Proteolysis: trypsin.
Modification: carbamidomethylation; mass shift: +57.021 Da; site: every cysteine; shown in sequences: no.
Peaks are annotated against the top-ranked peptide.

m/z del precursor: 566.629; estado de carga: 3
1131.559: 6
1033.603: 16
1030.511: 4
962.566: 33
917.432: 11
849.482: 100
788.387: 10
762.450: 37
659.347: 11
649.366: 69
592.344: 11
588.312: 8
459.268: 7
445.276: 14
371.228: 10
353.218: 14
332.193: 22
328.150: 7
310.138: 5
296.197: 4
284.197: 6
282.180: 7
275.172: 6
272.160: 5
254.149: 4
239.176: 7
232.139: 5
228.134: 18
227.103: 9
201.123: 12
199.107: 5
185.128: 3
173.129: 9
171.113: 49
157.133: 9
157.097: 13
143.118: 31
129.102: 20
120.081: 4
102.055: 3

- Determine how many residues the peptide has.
  16 amino acid residues.

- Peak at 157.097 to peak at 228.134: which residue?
  Gap: 71.037 | Match: alanine (A) | Residue mass: 71.037

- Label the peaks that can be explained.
  y2 +GR = 232.139, y4 +NL = 459.268, y5 +E = 588.312, y6 +A = 659.347, y7 +E = 788.387, y8 +E = 917.432, y9 +I = 1030.511, y10 +T = 1131.559, b2 +GV = 157.097, b3 +A = 228.134, a2 = 129.102, immonium E = 102.055

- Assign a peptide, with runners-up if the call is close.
  GVALPETIEEAENLGR (0.99)
Probable second peptide in the scan: VAISLGFLGGAK (2+, m/z 566.84): b2 = 171.113, y3 = 275.172, b3 = 284.197, y4 = 332.193, b4 = 371.228, y5 = 445.276, y6 = 592.344, y7 = 649.366, y8 = 762.450, y9 = 849.482, y10 = 962.566, y11 = 1033.603